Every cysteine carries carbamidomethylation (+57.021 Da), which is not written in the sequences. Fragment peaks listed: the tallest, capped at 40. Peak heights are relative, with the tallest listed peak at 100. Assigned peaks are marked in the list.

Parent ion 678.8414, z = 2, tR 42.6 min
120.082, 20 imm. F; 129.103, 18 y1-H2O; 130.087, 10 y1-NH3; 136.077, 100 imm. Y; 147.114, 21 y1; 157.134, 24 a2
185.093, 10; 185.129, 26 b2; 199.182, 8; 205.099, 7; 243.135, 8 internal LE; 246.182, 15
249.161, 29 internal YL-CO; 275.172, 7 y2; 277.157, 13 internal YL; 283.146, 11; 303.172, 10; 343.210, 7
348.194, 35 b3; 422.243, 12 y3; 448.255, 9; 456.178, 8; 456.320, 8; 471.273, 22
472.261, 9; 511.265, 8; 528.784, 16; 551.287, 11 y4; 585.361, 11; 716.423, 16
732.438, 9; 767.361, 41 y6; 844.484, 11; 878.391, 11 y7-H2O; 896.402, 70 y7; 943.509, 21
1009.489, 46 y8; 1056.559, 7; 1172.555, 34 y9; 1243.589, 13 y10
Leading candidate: LAYLESEEFQK [very strong, 99%]
PTMs: none; Chemical formula: C62H93N13O21; Share of listed intensity explained: 71%; Cleavages seen: 9 of 10; From protein: Protein MCM10 homolog (MCM10, Q7L590); Residues: 723-733; Organism: Homo sapiens

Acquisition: Organism: Homo sapiens. How were the ions fragmented? By HCD.